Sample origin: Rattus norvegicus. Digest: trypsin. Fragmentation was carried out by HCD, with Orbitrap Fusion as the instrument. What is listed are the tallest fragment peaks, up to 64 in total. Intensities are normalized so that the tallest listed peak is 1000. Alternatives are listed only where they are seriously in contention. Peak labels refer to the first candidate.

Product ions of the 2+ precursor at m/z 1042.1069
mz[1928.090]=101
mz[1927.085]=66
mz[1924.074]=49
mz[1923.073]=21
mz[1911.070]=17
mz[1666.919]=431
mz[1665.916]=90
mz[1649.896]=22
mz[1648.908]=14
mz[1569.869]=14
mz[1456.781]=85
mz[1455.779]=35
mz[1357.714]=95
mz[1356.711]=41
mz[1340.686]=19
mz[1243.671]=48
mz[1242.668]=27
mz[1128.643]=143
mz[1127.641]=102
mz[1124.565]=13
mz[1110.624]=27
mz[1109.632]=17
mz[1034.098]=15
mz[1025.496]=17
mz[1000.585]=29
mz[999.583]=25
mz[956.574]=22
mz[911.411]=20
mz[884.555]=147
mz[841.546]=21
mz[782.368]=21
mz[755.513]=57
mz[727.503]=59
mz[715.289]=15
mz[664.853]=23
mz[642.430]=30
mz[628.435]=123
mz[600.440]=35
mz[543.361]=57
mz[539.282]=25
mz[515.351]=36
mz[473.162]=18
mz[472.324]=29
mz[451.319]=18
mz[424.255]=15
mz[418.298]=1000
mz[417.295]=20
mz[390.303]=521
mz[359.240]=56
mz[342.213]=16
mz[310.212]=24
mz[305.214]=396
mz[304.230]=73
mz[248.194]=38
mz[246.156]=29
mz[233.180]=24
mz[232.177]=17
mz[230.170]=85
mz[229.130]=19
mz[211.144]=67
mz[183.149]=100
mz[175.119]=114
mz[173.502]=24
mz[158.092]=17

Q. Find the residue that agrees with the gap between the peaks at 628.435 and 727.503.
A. A residue mass of 99.068, that of valine (V), matches the observed gap of 99.068.

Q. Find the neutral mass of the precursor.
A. 2082.199 Da, from (m/z − 1.00728) × 2.

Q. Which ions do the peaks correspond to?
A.
158.092,y(1)-NH3
175.119,y(1)
183.149,internal PI-CO
211.144,internal PI
229.130,y(2)-NH3
246.156,y(2)
305.214,cleaved tag
310.212,internal PIV
342.213,y(3)-NH3
359.240,y(3)
390.303,a(1)
418.298,b(1)
424.255,internal PIVN
472.324,y(4)
473.162,internal NDQD
515.351,b(2)
539.282,internal PIVND
543.361,y(5)
600.440,a(3)
628.435,b(3)
642.430,y(6)
727.503,b(4)
755.513,y(7)
841.546,b(5)
884.555,y(8)
956.574,b(6)
999.583,y(9)
1000.585,y(9) isotope
1109.632,y(10)-H2O
1110.624,y(10)-NH3
1127.641,y(10)
1128.643,y(10) isotope
1242.668,y(11)
1356.711,y(12)
1455.779,y(13)
1665.916,y(15)

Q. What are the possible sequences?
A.
* (tmtpro)-LPIVNDQDELVAIIAR (high)

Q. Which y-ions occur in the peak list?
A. y1, y2, y3, y4, y5, y6, y7, y8, y9, y10, y11, y12, y13 and y15.

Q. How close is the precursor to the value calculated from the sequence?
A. Referenced to the computed m/z of 1042.1077, the error is -0.8 ppm.